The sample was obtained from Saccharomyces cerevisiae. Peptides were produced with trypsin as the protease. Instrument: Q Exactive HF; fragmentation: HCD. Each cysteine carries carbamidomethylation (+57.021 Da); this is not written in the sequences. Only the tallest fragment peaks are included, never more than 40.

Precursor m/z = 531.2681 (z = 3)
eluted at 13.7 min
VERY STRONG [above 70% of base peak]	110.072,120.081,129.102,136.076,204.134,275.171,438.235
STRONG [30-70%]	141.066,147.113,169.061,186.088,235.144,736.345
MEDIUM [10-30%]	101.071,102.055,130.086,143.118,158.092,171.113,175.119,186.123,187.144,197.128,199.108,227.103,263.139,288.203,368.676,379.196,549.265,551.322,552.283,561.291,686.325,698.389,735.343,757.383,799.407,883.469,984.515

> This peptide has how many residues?
15 residues in total.

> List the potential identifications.
ANEGVHTGQFIYAGK (prob. 99%)

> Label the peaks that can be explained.
| m/z | ion |
|---|---|
| 101.071 | imm Q |
| 102.055 | imm E |
| 110.072 | imm H |
| 120.081 | imm F |
| 129.102 | y(1)-H2O |
| 130.086 | y(1)-NH3 |
| 136.076 | imm Y |
| 147.113 | y(1) |
| 158.092 | a(2) |
| 169.061 | b(2)-NH3 |
| 186.088 | b(2) |
| 186.123 | y(2)-H2O |
| 204.134 | y(2) |
| 275.171 | y(3) |
| 438.235 | y(4) |
| 551.322 | y(5) |
| 552.283 | y(10)-H2O++ |
| 561.291 | y(10)++ |
| 686.325 | b(13)-NH3++ |
| 698.389 | y(6) |
| 883.469 | y(8) |
| 984.515 | y(9) |